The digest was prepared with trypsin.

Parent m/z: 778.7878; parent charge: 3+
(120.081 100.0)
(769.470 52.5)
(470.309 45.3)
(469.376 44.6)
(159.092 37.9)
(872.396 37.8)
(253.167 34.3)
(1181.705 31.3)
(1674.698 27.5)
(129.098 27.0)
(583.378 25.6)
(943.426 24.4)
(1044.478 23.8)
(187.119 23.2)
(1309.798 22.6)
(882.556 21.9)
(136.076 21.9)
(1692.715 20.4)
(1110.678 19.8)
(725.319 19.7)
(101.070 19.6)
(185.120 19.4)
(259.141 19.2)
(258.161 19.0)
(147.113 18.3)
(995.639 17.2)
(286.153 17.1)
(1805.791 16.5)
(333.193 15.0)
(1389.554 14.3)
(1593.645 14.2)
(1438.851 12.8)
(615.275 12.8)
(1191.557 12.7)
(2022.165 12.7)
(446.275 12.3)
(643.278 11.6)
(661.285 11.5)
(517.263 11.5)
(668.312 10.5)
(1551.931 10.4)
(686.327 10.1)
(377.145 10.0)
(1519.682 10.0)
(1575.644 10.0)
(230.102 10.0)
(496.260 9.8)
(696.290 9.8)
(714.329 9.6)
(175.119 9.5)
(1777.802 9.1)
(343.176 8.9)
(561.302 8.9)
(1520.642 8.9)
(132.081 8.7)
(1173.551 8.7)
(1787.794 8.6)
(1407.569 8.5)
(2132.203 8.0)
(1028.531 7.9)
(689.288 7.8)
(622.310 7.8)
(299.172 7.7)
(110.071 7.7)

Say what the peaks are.
175.119 y1; 470.309 y4; 769.470 y6; 882.556 y7; 995.639 y8; 1110.678 y9; 1181.705 y10; 1309.798 y11; 1438.851 y12; 1551.931 y13; 2022.165 y18; 2132.203 y19-H2O; 299.172 int ANI; 101.070 imm. Q; 159.092 imm. W

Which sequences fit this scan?
1. AIQTANIALEKADLLWIPVVR, probability 99%

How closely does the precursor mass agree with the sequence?
The expected m/z is 778.7896, making the error -2.4 ppm.

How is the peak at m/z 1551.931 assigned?
m/z 1551.931 is identified as y13, representing the last 13 residues (LEKADLLWIPVVR), charge 1+.

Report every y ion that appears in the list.
y1, y4, y6, y7, y8, y9, y10, y11, y12, y13 and y18.